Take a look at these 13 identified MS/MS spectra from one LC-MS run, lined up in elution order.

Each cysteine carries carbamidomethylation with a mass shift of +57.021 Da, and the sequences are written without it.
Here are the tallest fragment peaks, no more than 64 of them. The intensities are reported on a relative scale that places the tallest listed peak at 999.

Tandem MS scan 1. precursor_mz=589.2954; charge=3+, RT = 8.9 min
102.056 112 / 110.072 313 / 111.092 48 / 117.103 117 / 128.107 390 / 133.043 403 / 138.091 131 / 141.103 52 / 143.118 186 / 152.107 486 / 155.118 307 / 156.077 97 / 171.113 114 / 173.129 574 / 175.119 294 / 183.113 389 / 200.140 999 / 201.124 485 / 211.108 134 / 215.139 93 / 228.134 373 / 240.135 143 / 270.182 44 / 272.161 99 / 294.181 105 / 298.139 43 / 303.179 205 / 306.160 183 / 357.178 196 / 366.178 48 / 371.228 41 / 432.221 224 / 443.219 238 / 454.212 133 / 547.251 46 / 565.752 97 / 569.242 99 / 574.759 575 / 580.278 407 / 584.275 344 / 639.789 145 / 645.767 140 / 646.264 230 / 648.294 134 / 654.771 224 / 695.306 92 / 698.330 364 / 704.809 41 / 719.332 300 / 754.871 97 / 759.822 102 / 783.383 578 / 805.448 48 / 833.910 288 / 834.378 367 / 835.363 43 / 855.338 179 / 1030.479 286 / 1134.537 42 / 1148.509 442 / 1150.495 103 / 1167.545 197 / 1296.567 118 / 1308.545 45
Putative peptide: VTGIVEHK[+68.0262]DATDEQR, probability 99%
Molecular formula: C74H120N22O28
Protein's organism: Escherichia coli
Interpreted peaks: 175.119 y1, 303.179 y2, 432.221 y3, 547.251 y4, 648.294 y5, 719.332 y6, 1030.479 y8, 1167.545 y9, 584.275 y9^2+, 1296.567 y10, 698.330 y11^2+, 754.871 y12^2+, 783.383 y13^2+, 833.910 y14^2+, 201.124 b2, 371.228 b4, 639.789 y10-H2O^2+, 183.113 b2-H2O, 240.135 b3-H2O, 173.129 a2, 143.118 int. GI-CO, 171.113 int. GI, 270.182 int. GIV, 272.161 int. TGI, 366.178 int. VEH, 102.056 immonium E, 110.072 immonium H

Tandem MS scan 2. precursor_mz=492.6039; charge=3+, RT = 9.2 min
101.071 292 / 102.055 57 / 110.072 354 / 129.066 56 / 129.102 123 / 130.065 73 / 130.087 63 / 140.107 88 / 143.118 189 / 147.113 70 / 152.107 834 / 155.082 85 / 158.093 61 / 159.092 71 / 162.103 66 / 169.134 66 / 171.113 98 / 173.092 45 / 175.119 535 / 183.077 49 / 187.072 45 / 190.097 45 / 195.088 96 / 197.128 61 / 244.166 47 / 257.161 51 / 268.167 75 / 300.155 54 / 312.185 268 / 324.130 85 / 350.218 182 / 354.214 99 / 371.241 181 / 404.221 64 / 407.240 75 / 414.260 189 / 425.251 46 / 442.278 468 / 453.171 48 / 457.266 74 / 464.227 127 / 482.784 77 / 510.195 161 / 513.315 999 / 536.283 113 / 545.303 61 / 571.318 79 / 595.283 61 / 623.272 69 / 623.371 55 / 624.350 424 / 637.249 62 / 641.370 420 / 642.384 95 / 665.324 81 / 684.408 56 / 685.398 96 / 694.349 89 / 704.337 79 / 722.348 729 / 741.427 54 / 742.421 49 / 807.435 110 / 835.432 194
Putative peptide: LVHGEEGLQAAK[+68.0262]R, probability 99%
Molecular formula: C64H106N20O20
Protein's organism: Escherichia coli
Interpreted peaks: 175.119 y1, 371.241 y2, 442.278 y3, 513.315 y4, 257.161 y4^2+, 641.370 y5, 350.218 b3, 407.240 b4, 536.283 b5, 665.324 b6, 722.348 b7, 835.432 b8, 158.093 y1-NH3, 354.214 y2-NH3, 425.251 y3-NH3, 624.350 y5-NH3, 704.337 b7-H2O, 694.349 a7, 807.435 a8, 143.118 int. GL-CO, 171.113 int. GL, 187.072 int. GE, 195.088 int. HG, 268.167 int. AK[+68.0262], 300.155 int. EGL, 324.130 int. HGE, 453.171 int. HGEE, 101.071 immonium Q, 102.055 immonium E, 110.072 immonium H

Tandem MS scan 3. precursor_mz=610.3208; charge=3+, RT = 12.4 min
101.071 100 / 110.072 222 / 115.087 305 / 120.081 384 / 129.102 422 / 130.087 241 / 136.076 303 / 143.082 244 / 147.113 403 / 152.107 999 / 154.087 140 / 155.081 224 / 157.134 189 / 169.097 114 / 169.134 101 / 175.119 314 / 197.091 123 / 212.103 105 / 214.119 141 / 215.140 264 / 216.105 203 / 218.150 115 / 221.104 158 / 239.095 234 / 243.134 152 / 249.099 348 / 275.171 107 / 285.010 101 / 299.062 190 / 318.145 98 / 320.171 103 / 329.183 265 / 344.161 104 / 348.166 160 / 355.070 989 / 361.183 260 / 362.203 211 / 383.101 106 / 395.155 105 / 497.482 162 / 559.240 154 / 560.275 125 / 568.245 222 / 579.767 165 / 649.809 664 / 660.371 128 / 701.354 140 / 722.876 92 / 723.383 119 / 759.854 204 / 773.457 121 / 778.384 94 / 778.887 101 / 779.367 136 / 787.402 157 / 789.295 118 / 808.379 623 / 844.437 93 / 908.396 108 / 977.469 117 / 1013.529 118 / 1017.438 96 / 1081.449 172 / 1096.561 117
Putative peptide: AAIEAK[+68.0262]M[+15.9949]QELAQVSQK, probability 99%
Molecular formula: C78H133N21O27S
Protein's organism: Escherichia coli
Interpreted peaks: 147.113 y1, 275.171 y2, 362.203 y3, 660.371 y6, 773.457 y7, 722.876 y12^2+, 787.402 y13^2+, 143.082 b2, 129.102 y1-H2O, 130.087 y1-NH3, 1013.529 y9-NH3, 778.384 y13-H2O^2+, 778.887 y13-NH3^2+, 115.087 a2, 101.071 immonium Q, 723.383 y12^2+ isotope

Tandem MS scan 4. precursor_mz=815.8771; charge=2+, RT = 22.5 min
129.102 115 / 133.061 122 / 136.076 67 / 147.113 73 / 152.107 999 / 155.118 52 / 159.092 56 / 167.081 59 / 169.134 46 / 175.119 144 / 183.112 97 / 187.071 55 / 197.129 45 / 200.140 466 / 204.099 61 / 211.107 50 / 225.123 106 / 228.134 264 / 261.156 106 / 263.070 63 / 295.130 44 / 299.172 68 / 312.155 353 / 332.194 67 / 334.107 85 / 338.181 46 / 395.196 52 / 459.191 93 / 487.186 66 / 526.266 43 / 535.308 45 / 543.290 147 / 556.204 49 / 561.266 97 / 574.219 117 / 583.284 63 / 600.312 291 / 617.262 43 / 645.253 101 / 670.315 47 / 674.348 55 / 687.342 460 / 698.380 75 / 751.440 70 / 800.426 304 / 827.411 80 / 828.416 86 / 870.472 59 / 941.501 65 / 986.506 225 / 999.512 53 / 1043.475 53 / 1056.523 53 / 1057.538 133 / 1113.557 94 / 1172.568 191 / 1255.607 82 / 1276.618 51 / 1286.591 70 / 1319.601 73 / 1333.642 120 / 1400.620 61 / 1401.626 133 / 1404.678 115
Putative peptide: DK[+68.0262]M[+15.9949]DAWLSGPNANK, probability 99%
Molecular formula: C70H107N19O24S
Protein's organism: Escherichia coli
Interpreted peaks: 147.113 y1, 261.156 y2, 332.194 y3, 543.290 y5, 600.312 y6, 687.342 y7, 800.426 y8, 986.506 y9, 1057.538 y10, 1172.568 y11, 1319.601 y12, 312.155 b2, 459.191 b3, 574.219 b4, 645.253 b5, 129.102 y1-H2O, 526.266 y5-NH3, 583.284 y6-NH3, 670.315 y7-NH3, 1255.607 y12-CH4SO, 295.130 b2-NH3, 395.196 b3-CH4SO, 556.204 b4-H2O, 617.262 a5, 334.107 int. M[+15.9949]DA, 159.092 immonium W

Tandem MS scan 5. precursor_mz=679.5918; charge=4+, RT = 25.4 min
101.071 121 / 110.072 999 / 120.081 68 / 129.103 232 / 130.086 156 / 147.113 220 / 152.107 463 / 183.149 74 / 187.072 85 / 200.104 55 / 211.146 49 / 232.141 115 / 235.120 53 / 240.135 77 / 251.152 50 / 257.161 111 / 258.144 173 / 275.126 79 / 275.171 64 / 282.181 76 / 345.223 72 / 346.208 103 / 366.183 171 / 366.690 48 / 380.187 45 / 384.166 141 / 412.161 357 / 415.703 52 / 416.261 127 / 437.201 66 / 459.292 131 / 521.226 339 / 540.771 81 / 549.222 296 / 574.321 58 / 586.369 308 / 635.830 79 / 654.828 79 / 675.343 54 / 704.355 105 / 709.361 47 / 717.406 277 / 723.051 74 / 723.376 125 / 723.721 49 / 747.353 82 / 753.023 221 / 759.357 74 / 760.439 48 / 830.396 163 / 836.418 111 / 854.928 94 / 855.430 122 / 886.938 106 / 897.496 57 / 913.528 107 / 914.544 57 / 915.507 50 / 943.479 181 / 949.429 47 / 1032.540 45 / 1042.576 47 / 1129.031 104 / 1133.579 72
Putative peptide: [-17.0265]-QYHHPLAIHLDHHTK[+68.0262]FDDIAQK, probability 99%
Molecular formula: C125H179N35O34
Protein's organism: Escherichia coli
Interpreted peaks: 147.113 y1, 275.171 y2, 346.208 y3, 459.292 y4, 574.321 y5, 836.418 y7, 1032.540 y8, 1133.579 y9, 635.830 y10^2+, 704.355 y11^2+, 886.938 y14^2+, 723.051 y18^3+, 412.161 b3, 549.222 b4, 759.357 b6, 380.187 b6^2+, 830.396 b7, 415.703 b7^2+, 943.479 b8, 540.771 b9^2+, 654.828 b11^2+, 1129.031 b18^2+, 753.023 b18^3+, 129.103 y1-H2O, 130.086 y1-NH3, 257.161 y2-H2O, 258.144 y2-NH3, 384.166 a3, 521.226 a4, 183.149 int. PL-CO, 200.104 int. AQ, 211.146 int. PL, 235.120 int. HP, 251.152 int. IH, 275.126 int. HH, 282.181 int. PLA, 101.071 immonium Q, 110.072 immonium H, 120.081 immonium F

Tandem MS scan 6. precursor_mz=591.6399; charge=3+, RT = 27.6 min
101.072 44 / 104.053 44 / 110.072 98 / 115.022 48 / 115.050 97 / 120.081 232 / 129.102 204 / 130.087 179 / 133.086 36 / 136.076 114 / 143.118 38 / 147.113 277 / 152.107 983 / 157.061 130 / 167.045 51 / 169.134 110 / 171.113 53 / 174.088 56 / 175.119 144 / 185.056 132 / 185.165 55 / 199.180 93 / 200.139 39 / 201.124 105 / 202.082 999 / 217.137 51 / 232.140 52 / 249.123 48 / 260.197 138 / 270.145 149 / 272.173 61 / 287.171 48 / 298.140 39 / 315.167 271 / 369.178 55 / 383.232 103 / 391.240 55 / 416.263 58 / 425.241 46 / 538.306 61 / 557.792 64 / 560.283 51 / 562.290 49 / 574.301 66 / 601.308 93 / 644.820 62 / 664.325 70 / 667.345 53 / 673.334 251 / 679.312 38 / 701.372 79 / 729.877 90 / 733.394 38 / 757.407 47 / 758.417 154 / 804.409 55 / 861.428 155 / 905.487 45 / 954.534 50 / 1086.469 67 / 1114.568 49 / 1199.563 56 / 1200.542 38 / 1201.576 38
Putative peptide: SNLLGSSGK[+68.0262]GHEFMLK, probability 99%
Molecular formula: C78H125N21O24S
Protein's organism: Escherichia coli
Interpreted peaks: 147.113 y1, 260.197 y2, 391.240 y3, 538.306 y4, 667.345 y5, 804.409 y6, 861.428 y7, 1114.568 y9, 557.792 y9^2+, 601.308 y10^2+, 644.820 y11^2+, 673.334 y12^2+, 729.877 y13^2+, 202.082 b2, 315.167 b3, 129.102 y1-H2O, 130.087 y1-NH3, 664.325 y12-H2O^2+, 185.056 b2-NH3, 298.140 b3-NH3, 174.088 a2, 287.171 a3, 143.118 int. LG-CO, 171.113 int. LG, 104.053 immonium M, 110.072 immonium H, 120.081 immonium F

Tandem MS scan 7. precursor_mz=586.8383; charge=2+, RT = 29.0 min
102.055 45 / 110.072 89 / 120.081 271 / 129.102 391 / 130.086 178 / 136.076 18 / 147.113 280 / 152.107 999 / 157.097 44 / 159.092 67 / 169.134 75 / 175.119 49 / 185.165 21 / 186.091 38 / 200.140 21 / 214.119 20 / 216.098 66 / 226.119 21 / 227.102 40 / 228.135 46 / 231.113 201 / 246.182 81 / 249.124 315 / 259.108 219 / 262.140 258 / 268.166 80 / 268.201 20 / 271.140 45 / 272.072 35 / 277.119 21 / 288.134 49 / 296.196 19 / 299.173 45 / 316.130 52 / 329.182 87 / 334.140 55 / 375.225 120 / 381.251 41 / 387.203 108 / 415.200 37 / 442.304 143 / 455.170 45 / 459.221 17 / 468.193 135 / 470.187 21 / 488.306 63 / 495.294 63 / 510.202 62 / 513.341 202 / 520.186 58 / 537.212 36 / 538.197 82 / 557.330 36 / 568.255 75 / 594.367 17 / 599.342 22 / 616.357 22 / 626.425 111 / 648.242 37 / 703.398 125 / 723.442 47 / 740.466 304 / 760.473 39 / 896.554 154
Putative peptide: EFGVNLAK[+68.0262]VK, probability 99%
Molecular formula: C55H89N13O15
Protein's organism: Escherichia coli
Interpreted peaks: 147.113 y1, 246.182 y2, 442.304 y3, 513.341 y4, 626.425 y5, 740.466 y6, 896.554 y8, 277.119 b2, 334.140 b3, 129.102 y1-H2O, 130.086 y1-NH3, 723.442 y6-NH3, 259.108 b2-H2O, 316.130 b3-H2O, 415.200 b4-H2O, 102.055 a1, 249.124 a2, 271.140 int. GVN, 299.173 int. NLA, 381.251 int. LAK[+68.0262], 495.294 int. NLAK[+68.0262], 120.081 immonium F

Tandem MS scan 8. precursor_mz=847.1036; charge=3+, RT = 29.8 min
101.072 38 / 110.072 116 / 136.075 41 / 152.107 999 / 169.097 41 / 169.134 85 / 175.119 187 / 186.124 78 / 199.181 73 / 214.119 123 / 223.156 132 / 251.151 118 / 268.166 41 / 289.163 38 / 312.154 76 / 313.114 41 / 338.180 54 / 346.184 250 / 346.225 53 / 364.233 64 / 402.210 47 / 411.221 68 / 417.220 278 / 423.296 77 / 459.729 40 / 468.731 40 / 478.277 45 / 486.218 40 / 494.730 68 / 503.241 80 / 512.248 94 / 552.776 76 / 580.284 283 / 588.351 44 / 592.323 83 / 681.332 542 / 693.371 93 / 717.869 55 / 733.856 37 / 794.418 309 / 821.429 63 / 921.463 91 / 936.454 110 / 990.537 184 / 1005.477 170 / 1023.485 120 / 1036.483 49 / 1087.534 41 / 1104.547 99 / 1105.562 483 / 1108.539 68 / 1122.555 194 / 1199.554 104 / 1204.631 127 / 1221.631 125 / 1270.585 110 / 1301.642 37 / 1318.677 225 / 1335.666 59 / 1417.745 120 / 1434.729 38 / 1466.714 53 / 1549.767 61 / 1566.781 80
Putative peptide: HIINNTQDSVVNVDK[+68.0262]LTYAGNR, probability 99%
Molecular formula: C109H175N33O37
Protein's organism: Escherichia coli
Interpreted peaks: 175.119 y1, 289.163 y2, 346.184 y3, 417.220 y4, 580.284 y5, 681.332 y6, 794.418 y7, 990.537 y8, 1105.562 y9, 1204.631 y10, 1318.677 y11, 1417.745 y12, 251.151 b2, 364.233 b3, 478.277 b4, 592.323 b5, 693.371 b6, 821.429 b7, 411.221 b7^2+, 936.454 b8, 468.731 b8^2+, 1023.485 b9, 512.248 b9^2+, 1122.555 b10, 1221.631 b11, 1335.666 b12, 1434.729 b13, 717.869 b13^2+, 1549.767 b14, 1301.642 y11-NH3, 346.225 b3-H2O, 338.180 b6-H2O^2+, 402.210 b7-H2O^2+, 459.729 b8-H2O^2+, 1005.477 b9-H2O, 503.241 b9-H2O^2+, 1104.547 b10-H2O, 552.776 b10-H2O^2+, 223.156 a2, 186.124 int. VN-CO, 214.119 int. VN, 312.154 int. DK[+68.0262], 101.072 immonium Q, 110.072 immonium H, 136.075 immonium Y

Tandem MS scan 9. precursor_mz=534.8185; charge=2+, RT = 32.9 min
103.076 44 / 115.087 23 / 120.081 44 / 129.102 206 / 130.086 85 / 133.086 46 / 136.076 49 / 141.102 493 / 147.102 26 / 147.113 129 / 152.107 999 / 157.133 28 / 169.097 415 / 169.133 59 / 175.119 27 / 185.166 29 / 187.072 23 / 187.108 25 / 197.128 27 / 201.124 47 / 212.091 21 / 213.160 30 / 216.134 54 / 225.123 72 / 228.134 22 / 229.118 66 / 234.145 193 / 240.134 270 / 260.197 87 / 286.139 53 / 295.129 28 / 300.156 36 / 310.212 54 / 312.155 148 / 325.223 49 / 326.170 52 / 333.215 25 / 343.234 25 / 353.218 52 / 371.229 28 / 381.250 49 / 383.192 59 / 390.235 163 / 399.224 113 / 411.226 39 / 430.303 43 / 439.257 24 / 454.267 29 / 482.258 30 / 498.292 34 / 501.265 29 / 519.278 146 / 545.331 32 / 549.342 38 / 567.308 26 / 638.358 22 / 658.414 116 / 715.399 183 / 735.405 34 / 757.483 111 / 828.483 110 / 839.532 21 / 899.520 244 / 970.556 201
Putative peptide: DK[+68.0262]VLDAVLK, probability 90%
Molecular formula: C49H85N11O15
Protein's organism: Escherichia coli
Interpreted peaks: 147.113 y1, 260.197 y2, 430.303 y4, 545.331 y5, 658.414 y6, 757.483 y7, 312.155 b2, 411.226 b3, 129.102 y1-H2O, 130.086 y1-NH3, 295.129 b2-NH3

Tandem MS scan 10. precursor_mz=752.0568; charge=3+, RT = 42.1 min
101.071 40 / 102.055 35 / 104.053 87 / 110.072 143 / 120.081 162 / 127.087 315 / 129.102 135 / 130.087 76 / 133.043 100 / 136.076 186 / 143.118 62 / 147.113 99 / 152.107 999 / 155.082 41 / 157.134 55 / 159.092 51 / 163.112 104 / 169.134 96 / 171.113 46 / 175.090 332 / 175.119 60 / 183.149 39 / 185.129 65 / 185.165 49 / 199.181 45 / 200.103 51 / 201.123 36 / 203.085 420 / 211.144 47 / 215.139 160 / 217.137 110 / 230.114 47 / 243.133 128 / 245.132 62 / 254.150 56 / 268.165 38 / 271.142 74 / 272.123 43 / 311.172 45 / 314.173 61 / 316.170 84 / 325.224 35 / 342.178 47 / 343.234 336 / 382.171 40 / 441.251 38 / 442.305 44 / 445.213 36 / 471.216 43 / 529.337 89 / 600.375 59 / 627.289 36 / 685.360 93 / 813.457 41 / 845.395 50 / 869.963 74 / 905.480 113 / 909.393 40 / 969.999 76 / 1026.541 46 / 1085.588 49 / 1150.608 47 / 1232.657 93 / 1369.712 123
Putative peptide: AMIEAGAAAVHFEDQLASVK[+68.0262]K, probability 99%
Molecular formula: C100H160N26O31S
Protein's organism: Escherichia coli
Interpreted peaks: 147.113 y1, 343.234 y2, 442.305 y3, 529.337 y4, 600.375 y5, 1085.588 y9, 1232.657 y10, 1369.712 y11, 685.360 y11^2+, 869.963 y16^2+, 905.480 y17^2+, 969.999 y18^2+, 1026.541 y19^2+, 203.085 b2, 316.170 b3, 445.213 b4, 129.102 y1-H2O, 130.087 y1-NH3, 325.224 y2-H2O, 175.090 a2, 143.118 int. AV-CO, 157.134 int. LA-CO, 171.113 int. AV, 185.129 int. LA, 200.103 int. AGA, 215.139 int. IE-CO, 217.137 int. MI-CO, 243.133 int. IE, 245.132 int. MI, 271.142 int. AGAA, 314.173 int. IEA, 101.071 immonium Q, 102.055 immonium E, 104.053 immonium M, 110.072 immonium H, 120.081 immonium F

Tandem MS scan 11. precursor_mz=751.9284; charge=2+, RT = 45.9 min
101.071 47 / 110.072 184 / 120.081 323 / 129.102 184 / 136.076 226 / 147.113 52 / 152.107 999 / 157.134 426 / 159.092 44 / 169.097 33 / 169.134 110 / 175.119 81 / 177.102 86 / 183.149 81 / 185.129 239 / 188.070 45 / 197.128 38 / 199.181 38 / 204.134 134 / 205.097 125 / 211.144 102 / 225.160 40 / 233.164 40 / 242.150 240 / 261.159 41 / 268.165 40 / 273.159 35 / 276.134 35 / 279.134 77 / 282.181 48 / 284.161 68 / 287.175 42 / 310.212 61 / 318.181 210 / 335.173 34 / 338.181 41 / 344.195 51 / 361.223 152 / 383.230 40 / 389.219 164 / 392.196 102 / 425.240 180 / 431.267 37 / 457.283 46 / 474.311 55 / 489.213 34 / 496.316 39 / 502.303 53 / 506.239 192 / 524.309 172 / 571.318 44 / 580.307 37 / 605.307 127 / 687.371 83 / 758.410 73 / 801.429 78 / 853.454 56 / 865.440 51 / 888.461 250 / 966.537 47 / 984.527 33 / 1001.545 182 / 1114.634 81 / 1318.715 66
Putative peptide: AIGFLLSK[+68.0262]VNGMGK, probability 90%
Molecular formula: C69H115N17O18S
Protein's organism: Escherichia coli
Interpreted peaks: 147.113 y1, 204.134 y2, 335.173 y3, 392.196 y4, 506.239 y5, 605.307 y6, 801.429 y7, 888.461 y8, 1001.545 y9, 1114.634 y10, 1318.715 y12, 185.129 b2, 242.150 b3, 389.219 b4, 502.303 b5, 129.102 y1-H2O, 489.213 y5-NH3, 984.527 y9-NH3, 157.134 a2, 361.223 a4, 474.311 a5, 318.181 int. IGF, 383.230 int. SK[+68.0262]V, 431.267 int. IGFL, 496.316 int. LSK[+68.0262]V, 120.081 immonium F

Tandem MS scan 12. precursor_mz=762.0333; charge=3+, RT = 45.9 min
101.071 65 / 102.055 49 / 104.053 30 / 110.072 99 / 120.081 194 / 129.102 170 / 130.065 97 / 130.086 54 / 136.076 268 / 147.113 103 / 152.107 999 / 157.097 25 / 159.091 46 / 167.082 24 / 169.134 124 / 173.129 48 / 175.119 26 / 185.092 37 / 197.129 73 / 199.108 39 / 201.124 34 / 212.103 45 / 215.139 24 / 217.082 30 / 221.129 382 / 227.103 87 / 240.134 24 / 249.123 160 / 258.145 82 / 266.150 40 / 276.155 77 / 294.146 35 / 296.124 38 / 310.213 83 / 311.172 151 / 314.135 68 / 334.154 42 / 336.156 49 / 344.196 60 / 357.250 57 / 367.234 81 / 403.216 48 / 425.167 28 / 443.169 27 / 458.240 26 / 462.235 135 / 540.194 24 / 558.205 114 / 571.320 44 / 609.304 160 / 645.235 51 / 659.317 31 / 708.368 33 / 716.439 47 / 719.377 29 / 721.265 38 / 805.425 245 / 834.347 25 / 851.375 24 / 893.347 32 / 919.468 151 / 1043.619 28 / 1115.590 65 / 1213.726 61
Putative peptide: TFSPESEDYLK[+68.0262]NPVFWEK, probability 99%
Molecular formula: C108H150N22O33
Protein's organism: Escherichia coli
Interpreted peaks: 147.113 y1, 276.155 y2, 462.235 y3, 609.304 y4, 708.368 y5, 805.425 y6, 403.216 y6^2+, 919.468 y7, 1115.590 y8, 249.123 b2, 336.156 b3, 893.347 b8, 129.102 y1-H2O, 130.086 y1-NH3, 258.145 y2-H2O, 221.129 a2, 157.097 int. SP-CO, 167.082 int. SP-H2O, 169.134 int. PV-CO, 185.092 int. SP, 197.129 int. PV, 199.108 int. PE-CO, 212.103 int. NP, 217.082 int. ES, 227.103 int. PE, 296.124 int. SPE-H2O, 310.213 int. LK[+68.0262], 311.172 int. K[+68.0262]N, 314.135 int. SPE, 334.154 int. FW, 344.196 int. PVF, 458.240 int. NPVF, 558.205 int. PESED, 659.317 int. PVFWE, 721.265 int. PESEDY, 102.055 immonium E, 120.081 immonium F, 136.076 immonium Y, 159.091 immonium W

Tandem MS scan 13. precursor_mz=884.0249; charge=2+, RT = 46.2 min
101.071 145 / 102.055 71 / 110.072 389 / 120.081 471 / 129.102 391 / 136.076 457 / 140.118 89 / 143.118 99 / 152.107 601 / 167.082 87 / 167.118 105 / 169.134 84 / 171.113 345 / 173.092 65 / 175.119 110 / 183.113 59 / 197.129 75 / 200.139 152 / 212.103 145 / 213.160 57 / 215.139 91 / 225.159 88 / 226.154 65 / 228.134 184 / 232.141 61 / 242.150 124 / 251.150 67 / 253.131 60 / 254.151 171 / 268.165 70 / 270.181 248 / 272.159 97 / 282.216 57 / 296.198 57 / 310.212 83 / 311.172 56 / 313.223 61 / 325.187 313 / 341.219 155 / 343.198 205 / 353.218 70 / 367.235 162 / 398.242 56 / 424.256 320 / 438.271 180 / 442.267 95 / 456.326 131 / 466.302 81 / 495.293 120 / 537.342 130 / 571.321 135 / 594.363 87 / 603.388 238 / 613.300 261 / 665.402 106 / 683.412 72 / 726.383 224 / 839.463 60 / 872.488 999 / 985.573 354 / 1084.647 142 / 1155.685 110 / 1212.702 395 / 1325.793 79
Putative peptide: VAVATIGAVLPGDFK[+68.0262]IK, probability 90% / VAVATIGAVLPGDFKIK[+68.0262], probability 10%
Too few site-determining ions to place the modification firmly.
Molecular formula: C84H139N19O22
Protein's organism: Escherichia coli
Interpreted peaks (best match): 456.326 y3, 603.388 y4, 872.488 y7, 985.573 y8, 1084.647 y9, 1155.685 y10, 1212.702 y11, 1325.793 y12, 171.113 b2, 270.181 b3, 341.219 b4, 442.267 b5, 683.412 b8, 129.102 y1-H2O, 424.256 b5-H2O, 537.342 b6-H2O, 594.363 b7-H2O, 665.402 b8-H2O, 143.118 a2, 313.223 a4, 173.092 int. AT, 197.129 int. TI-H2O, 213.160 int. VL, 215.139 int. TI, 228.134 int. GAV, 242.150 int. AVA, 254.151 int. VAT-H2O, 268.165 int. LPG, 272.159 int. VAT, 282.216 int. K[+68.0262]I-CO, 310.212 int. K[+68.0262]I, 343.198 int. AVAT, 367.235 int. VLPG, 613.300 int. PGDFK[+68.0262], 726.383 int. PGDFK[+68.0262]I, 120.081 immonium F

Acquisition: The biological material was derived from Escherichia coli. For digestion, trypsin was used. MS2 spectra: HCD, acquired on Q Exactive.